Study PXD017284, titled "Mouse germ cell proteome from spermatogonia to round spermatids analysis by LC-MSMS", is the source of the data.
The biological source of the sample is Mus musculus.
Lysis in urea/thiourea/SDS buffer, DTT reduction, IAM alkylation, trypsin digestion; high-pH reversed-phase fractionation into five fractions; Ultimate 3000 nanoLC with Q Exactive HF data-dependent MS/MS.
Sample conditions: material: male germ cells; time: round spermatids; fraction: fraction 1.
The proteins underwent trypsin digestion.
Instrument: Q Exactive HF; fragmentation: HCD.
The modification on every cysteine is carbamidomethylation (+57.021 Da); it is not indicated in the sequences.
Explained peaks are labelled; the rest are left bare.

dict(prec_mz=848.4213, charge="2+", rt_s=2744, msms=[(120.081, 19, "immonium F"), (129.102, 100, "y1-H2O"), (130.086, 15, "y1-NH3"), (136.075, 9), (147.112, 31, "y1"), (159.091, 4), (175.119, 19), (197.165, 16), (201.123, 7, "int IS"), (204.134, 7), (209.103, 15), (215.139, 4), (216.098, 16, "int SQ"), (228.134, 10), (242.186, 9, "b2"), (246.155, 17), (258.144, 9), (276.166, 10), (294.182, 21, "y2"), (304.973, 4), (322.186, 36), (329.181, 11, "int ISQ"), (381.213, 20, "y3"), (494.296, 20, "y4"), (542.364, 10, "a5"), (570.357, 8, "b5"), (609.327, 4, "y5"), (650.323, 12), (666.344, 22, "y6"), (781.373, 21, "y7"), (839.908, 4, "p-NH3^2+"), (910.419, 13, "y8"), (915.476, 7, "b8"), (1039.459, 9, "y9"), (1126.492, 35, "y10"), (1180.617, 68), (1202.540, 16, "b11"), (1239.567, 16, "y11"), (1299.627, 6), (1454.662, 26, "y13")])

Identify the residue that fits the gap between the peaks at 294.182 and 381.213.
The interval measures 87.031 and matches serine (S), residue mass 87.032.

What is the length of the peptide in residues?
Length: 15 residues.

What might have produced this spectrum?
KISQLSEEN[Deamidated]GDLSFK
Conf.: 99%

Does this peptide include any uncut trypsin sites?
Yes, 1; the enzyme did not cut after K1.

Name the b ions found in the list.
b2, b5, b8 and b11.